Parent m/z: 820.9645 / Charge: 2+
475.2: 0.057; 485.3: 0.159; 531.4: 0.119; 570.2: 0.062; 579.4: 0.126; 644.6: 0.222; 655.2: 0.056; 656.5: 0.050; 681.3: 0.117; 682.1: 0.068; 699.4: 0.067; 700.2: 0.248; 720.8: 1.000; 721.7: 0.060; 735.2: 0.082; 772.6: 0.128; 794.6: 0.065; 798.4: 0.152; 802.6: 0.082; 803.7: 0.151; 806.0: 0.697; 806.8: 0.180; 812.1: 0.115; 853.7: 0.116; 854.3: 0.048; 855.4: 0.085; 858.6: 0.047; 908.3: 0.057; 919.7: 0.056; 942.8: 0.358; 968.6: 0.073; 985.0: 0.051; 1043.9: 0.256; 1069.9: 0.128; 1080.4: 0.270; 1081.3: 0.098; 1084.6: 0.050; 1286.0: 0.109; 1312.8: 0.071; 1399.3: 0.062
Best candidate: (+26.02)-SELELTLGKLEQVR 80%
Neutral mass: 1639.914 Da
Peaks accounted for:
475.2: 0.057 [?]; 485.3: 0.159 [b4]; 531.4: 0.119 [y4]; 570.2: 0.062 [?]; 579.4: 0.126 [?]; 644.6: 0.222 [y5]; 655.2: 0.056 [?]; 656.5: 0.050 [?]; 681.3: 0.117 [?]; 682.1: 0.068 [?]; 699.4: 0.067 [b6]; 700.2: 0.248 [y12++]; 720.8: 1.000 [?]; 721.7: 0.060 [?]; 735.2: 0.082 [?]; 772.6: 0.128 [y6]; 794.6: 0.065 [b7-H2O]; 798.4: 0.152 [?]; 802.6: 0.082 [?]; 803.7: 0.151 [?]; 806.0: 0.697 [?]; 806.8: 0.180 [?]; 812.1: 0.115 [precursor-H2O++]; 853.7: 0.116 [?]; 854.3: 0.048 [?]; 855.4: 0.085 [?]; 858.6: 0.047 [?]; 908.3: 0.057 [?]; 919.7: 0.056 [?]; 942.8: 0.358 [y8]; 968.6: 0.073 [?]; 985.0: 0.051 [?]; 1043.9: 0.256 [y9]; 1069.9: 0.128 [?]; 1080.4: 0.270 [?]; 1081.3: 0.098 [?]; 1084.6: 0.050 [?]; 1286.0: 0.109 [y11]; 1312.8: 0.071 [?]; 1399.3: 0.062 [?]

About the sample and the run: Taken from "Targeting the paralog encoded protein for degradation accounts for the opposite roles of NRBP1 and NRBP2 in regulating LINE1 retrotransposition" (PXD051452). This sample is of Homo sapiens origin. Conditions of this sample: strain: MCF-7; material: cells; extract: immunoprecipitate, in-gel trypsin digest. The peptides result from digestion with trypsin. Expect fragment mass errors of up to 0.5 m/z.